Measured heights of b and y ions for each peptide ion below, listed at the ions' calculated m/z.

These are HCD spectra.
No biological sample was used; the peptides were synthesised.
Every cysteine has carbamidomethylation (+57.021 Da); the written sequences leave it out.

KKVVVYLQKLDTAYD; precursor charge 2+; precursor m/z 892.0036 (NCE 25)
257.20(268) <b2>
297.11(321) <y2>
356.27(375) <b3>
455.33(352) <b4>
469.19(96) <y4>
554.40(601) <b5>
584.22(71) <y5>
657.91(178) <b11++>
708.43(154) <b12++>
717.47(248) <b6>
743.95(1000) <b13++>
825.48(997) <b14++>
827.96(133) <y14++>
830.55(298) <b7>
953.46(179) <y8>
958.61(174) <b8>
1066.54(256) <y9>
1199.79(122) <b10>
1229.60(354) <y10>
1314.81(128) <b11>
1328.67(247) <y11>
1427.74(139) <y12>
1526.81(117) <y13>

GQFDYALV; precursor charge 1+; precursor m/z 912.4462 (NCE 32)
186.09(579) <b2>
231.17(191) <y2>
333.16(169) <b3>
448.18(483) <b4>
611.25(398) <b5>
682.28(1000) <b6>
795.37(903) <b7>

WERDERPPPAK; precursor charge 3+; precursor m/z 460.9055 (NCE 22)
147.11(63) <y1>
315.20(3) <y3>
316.13(4) <b2>
333.21(22) <y6++>
397.73(1000) <y7++>
412.26(3) <y4>
436.70(50) <b6++>
485.23(12) <b7++>
509.31(29) <y5>
533.29(15) <y9++>
582.28(9) <b9++>
587.26(446) <b4>
597.81(3) <y10++>
617.80(327) <b10++>
716.30(5) <b5>

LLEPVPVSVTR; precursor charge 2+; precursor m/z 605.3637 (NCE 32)
175.12(46) <y1>
227.18(481) <b2>
276.17(18) <y2>
329.70(427) <y6++>
356.22(80) <b3>
375.24(22) <y3>
379.23(25) <y7++>
427.76(39) <y8++>
453.27(15) <b4>
462.27(149) <y4>
552.34(8) <b5>
561.34(40) <y5>
658.39(723) <y6>
757.46(48) <y7>
854.51(1000) <y8>
983.55(249) <y9>
1096.64(14) <y10>

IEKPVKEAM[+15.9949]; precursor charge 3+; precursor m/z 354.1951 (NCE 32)
166.05(388) <y1>
237.09(176) <y2>
243.13(53) <b2>
345.68(285) <y6++>
366.13(46) <y3>
409.73(47) <y7++>
494.23(602) <y4>
593.30(194) <y5>
690.35(1000) <y6>

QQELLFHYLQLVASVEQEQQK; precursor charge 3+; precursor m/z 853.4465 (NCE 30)
147.11(188) <y1>
257.12(75) <b2>
275.17(51) <y2>
403.23(68) <y3>
530.27(64) <b8++>
532.27(89) <y4>
586.81(92) <b9++>
650.84(375) <b10++>
660.33(222) <y5>
707.38(201) <b11++>
789.37(560) <y6>
888.44(264) <y7>
975.47(698) <y8>
1046.51(1000) <y9>
1059.53(70) <b8>
1145.58(373) <y10>
1172.61(166) <b9>
1258.66(92) <y11>
1300.67(68) <b10>

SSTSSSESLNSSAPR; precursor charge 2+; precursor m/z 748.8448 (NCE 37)
175.07(346) <b2>
175.12(178) <y1>
272.17(504) <y2>
276.12(97) <b3>
343.21(227) <y3>
430.24(294) <y4>
517.27(401) <y5>
631.32(681) <y6>
744.40(371) <y7>
831.43(1000) <y8>
960.47(578) <y9>
1047.51(868) <y10>
1134.54(694) <y11>
1221.57(531) <y12>
1322.62(90) <y13>

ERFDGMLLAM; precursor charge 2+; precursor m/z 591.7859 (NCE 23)
150.06(376) <y1>
221.10(646) <y2>
334.18(113) <y3>
368.66(10) <b6++>
425.20(206) <b7++>
447.26(22) <y4>
481.74(633) <b8++>
517.26(357) <b9++>
548.25(33) <b4>
605.27(10) <b5>
736.31(139) <b6>
849.39(727) <b7>
962.48(1000) <b8>
1033.51(478) <b9>